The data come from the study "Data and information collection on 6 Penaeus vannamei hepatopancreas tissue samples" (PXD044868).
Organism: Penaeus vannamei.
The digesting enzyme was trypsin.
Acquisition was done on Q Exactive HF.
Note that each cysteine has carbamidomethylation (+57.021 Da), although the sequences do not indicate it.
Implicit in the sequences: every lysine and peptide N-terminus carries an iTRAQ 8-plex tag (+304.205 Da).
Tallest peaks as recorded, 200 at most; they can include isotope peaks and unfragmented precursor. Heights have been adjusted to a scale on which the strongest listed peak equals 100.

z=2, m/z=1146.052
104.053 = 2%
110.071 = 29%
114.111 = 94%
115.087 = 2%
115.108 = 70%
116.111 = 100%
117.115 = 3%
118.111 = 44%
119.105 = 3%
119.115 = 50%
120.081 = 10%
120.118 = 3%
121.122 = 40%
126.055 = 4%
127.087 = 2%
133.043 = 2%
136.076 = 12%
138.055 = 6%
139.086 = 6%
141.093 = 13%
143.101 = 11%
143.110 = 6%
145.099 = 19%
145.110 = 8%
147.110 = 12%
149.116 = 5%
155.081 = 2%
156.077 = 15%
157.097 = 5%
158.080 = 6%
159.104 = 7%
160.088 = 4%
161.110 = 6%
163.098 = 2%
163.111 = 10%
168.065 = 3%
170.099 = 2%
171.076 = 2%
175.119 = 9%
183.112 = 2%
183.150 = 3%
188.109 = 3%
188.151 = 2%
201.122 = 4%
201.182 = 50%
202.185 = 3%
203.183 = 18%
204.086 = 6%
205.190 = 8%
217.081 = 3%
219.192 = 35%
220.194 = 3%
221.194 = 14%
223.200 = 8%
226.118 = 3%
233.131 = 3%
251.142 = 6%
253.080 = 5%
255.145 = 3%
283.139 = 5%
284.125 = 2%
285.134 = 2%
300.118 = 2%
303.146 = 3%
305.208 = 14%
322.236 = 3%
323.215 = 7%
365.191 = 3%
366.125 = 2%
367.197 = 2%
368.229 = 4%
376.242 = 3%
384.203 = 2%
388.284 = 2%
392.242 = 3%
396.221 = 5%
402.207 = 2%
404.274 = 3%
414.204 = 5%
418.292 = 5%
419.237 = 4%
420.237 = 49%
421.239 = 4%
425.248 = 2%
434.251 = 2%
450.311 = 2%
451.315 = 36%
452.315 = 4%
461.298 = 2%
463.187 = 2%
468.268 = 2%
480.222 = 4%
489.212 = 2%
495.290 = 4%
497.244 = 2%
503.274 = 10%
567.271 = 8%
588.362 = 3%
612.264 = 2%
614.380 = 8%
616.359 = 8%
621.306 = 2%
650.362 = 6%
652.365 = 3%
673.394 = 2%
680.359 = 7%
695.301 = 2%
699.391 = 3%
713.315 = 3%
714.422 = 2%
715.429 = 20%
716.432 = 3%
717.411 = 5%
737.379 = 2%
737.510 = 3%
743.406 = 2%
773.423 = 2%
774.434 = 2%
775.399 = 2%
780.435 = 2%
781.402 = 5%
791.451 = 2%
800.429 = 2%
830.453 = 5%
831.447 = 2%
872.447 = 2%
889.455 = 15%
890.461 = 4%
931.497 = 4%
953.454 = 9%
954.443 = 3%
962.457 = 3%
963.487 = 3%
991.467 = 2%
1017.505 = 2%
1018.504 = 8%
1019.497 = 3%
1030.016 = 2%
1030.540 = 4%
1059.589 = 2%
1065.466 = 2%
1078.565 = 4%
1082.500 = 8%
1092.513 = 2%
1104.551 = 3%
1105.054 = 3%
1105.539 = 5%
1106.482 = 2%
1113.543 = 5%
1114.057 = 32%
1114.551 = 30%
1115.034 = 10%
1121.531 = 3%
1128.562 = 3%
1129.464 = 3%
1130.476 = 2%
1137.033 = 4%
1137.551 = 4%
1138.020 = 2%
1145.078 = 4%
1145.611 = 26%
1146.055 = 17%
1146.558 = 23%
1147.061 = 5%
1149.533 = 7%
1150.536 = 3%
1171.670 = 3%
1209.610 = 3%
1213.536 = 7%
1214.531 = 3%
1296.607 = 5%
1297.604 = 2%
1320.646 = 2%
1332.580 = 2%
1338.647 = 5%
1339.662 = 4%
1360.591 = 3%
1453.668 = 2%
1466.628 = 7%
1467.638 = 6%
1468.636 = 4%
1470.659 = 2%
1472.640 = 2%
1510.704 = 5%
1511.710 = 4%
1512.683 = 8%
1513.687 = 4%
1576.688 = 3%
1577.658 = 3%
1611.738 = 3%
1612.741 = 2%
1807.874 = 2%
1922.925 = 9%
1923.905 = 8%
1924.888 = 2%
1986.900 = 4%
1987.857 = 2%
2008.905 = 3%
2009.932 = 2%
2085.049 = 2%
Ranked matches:
1) DM[Oxidation]LTGDEMFTDTYK [0.99]
Mods: oxidation on M2
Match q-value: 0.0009
Neutral mass: 2290.089 Da
Explained peaks: 104.053 -> Imm-M; 114.111 -> reporter; 115.108 -> reporter; 116.111 -> reporter; 117.115 -> reporter; 118.111 -> reporter; 119.105 -> reporter; 119.115 -> reporter; 120.118 -> reporter; 121.122 -> reporter; 136.076 -> Imm-Y; 392.242 -> a(1); 420.237 -> b(1); 421.239 -> b(1)+i; 451.315 -> y(1); 452.315 -> y(1)+i; 503.274 -> b(2)-CH4SO; 567.271 -> b(2); 614.380 -> y(2); 616.359 -> b(3)-CH4SO; 652.365 -> a(3); 680.359 -> b(3); 715.429 -> y(3); 716.432 -> y(3)+i; 717.411 -> b(4)-CH4SO; 781.402 -> b(4); 830.453 -> y(4); 889.455 -> b(6)-CH4SO; 890.461 -> b(6)-CH4SO+i; 931.497 -> y(5); 953.454 -> b(6); 1078.565 -> y(6); 1082.500 -> b(7); 1114.057 -> precursor-CH4SO^2; 1114.551 -> precursor-CH4SO^2+i; 1137.033 -> precursor-H2O^2; 1137.551 -> precursor-NH3^2; 1146.055 -> precursor^2; 1146.558 -> precursor^2+i; 1147.061 -> precursor^2+2i; 1149.533 -> b(8)-CH4SO; 1150.536 -> b(8)-CH4SO+i; 1209.610 -> y(7); 1213.536 -> b(8); 1214.531 -> b(8)+i; 1296.607 -> b(9)-CH4SO; 1297.604 -> b(9)-CH4SO+i; 1320.646 -> y(8)-H2O; 1338.647 -> y(8); 1339.662 -> y(8)+i; 1360.591 -> b(9); 1453.668 -> y(9); 1510.704 -> y(10); 1511.710 -> y(10)+i; 1512.683 -> b(11)-CH4SO; 1513.687 -> b(11)-CH4SO+i; 1576.688 -> b(11); 1611.738 -> y(11); 1612.741 -> y(11)+i; 1807.874 -> y(13)-CH4SO